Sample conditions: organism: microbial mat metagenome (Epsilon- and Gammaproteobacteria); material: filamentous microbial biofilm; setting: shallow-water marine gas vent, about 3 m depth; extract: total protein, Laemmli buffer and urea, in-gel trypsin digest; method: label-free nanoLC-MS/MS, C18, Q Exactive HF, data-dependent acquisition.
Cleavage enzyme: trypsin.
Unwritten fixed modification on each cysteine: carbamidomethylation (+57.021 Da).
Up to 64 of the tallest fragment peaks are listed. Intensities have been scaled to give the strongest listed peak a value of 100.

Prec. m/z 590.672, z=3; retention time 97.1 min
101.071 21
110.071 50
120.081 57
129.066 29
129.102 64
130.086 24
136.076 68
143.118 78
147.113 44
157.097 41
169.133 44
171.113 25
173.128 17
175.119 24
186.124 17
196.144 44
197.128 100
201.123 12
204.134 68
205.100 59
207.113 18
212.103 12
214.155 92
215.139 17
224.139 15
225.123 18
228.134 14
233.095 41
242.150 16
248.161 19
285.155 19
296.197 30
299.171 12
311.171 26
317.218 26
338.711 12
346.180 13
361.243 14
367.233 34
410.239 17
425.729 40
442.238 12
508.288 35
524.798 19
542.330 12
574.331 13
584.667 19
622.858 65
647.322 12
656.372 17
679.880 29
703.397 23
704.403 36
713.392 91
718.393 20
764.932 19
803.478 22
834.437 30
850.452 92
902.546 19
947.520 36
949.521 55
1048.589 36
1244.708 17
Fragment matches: a1 at 101.071 | imm. H at 110.071 | y1-H2O at 129.102 | y1-NH3 at 130.086 | internal-IG-CO at 143.118 | y1 at 147.113 | internal-PV-CO at 169.133 | internal-IG at 171.113 | y2-H2O at 186.124 | internal-PV at 197.128 | y2 at 204.134 | internal-NP at 212.103 | a2 at 214.155 | b2-H2O at 224.139 | b2-NH3 at 225.123 | internal-IN at 228.134 | b2 at 242.150 | internal-GIN at 285.155 | internal-PVV at 296.197 | b3 at 299.171 | internal-NPV at 311.171 | y3 at 317.218 | internal-NPVV at 410.239 | y9++ at 425.729 | b5-H2O at 508.288 | y11++ at 524.798 | y5 at 542.330 | y12++ at 574.331 | prec-H2O+++ at 584.667 | y13++ at 622.858 | y7 at 656.372 | y14++ at 679.880 | b7-H2O at 704.403 | y8 at 713.392 | b15-H2O++ at 718.393 | y16++ at 764.932 | b8-H2O at 803.478 | y9 at 850.452 | b9-H2O at 902.546 | y10 at 949.521 | y11 at 1048.589 | y13 at 1244.708
Assignment: QIGINPVVVHGGGPQIGK (very high)
Modifications: none; Molecular formula: C79H132N24O22; Theoretical neutral mass: 1768.9948 Da; Share of listed intensity explained: 70%; Bond coverage: 14 of 17; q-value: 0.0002; Residues whose order the peaks leave open: Q1-I2, P14-Q15